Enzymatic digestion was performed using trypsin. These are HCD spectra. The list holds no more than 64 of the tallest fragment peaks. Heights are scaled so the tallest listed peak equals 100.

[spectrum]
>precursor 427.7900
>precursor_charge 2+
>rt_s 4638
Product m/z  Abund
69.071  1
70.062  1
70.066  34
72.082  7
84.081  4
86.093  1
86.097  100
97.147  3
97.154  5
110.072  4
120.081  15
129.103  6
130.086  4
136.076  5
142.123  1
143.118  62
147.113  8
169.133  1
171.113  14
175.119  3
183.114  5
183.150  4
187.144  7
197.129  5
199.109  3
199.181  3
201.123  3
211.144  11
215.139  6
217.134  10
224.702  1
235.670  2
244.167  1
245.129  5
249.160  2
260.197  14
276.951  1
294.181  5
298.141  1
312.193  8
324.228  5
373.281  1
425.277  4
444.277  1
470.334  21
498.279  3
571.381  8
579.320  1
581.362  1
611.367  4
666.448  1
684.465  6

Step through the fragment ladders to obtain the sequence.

The precursor at m/z 427.7900, charge 2+, has a neutral mass of 853.565 Da.

The y series is read from the C-terminus and starts from water plus a proton (19.018):
y1 147.113: +128.095 = K
y2 260.197: +113.084 = L/I
y3 373.281: +113.084 = L/I
y4 470.334: +97.053 = P
y5 571.381: +101.047 = T
y6 684.465: +113.084 = L/I
Difference between MH+ and the last y ion: 170.11 = a gap (could be A + V, or G + L/I, in either order)

Reading, N- to C-terminus: {170.11}LTPLLK (unresolved stretches are given as masses). Leu and Ile weigh the same, so both are written L.

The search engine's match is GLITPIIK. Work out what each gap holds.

170.11: GL, 170.106 by calculation
Its calculated mass is 853.564 Da, and the precursor gives 853.565.

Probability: 99%
Fragment assignments: 70.066 [immonium P], 84.081 [immonium K-NH3], 86.097 [immonium L/I], 129.103 [y1-H2O+], 130.086 [y1-NH3+], 143.118 [a2+], 147.113 [y1+], 171.113 [b2+], 183.150 [internal PI-CO], 187.144 [internal IT-CO], 197.129 [internal IT-H2O], 199.109 [internal TP], 211.144 [internal PI], 215.139 [internal IT], 235.670 [y4++], 260.197 [y2+], 294.181 [internal ITP-H2O], 312.193 [internal ITP], 324.228 [internal PII], 373.281 [y3+], 425.277 [internal LITP], 470.334 [y4+], 571.381 [y5+], 684.465 [y6+]